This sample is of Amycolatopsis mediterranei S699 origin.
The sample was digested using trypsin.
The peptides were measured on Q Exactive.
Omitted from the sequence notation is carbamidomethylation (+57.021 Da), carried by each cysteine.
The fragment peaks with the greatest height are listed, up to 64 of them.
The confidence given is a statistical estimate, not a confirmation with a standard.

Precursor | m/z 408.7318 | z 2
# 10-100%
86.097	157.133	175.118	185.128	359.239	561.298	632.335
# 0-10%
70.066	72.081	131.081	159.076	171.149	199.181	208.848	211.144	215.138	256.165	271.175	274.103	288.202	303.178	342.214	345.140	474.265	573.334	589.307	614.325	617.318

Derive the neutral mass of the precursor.
Neutral mass: 815.449 Da; formula: (m/z − 1.00728) × 2.

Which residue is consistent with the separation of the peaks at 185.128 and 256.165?
Peak-to-peak difference 71.037; matches alanine (A), residue mass 71.037.

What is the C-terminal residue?
Arginine (R)

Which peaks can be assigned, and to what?
175.118  y1
288.202  y2
359.239  y3
474.265  y4
561.298  y5
632.335  y6
185.128  b2
256.165  b3
271.175  y2-17
342.214  y3-17
614.325  y6-18
157.133  a2
131.081  int AS-28
159.076  int AS
274.103  int ASD
345.140  int ASDA
86.097  imm. L/I

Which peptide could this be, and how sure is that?
ALASDAIR
Conf.: 99%
Competing matches: nothing close

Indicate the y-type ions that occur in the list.
y1, y2, y3, y4, y5 and y6.

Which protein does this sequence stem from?
Uncharacterized protein (RAM_00205, A0A9R0NQ32), residues 71 to 78.

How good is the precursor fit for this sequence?
Theoretical m/z = 408.7323, thus error = -1.3 ppm.

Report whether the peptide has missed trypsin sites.
There are none.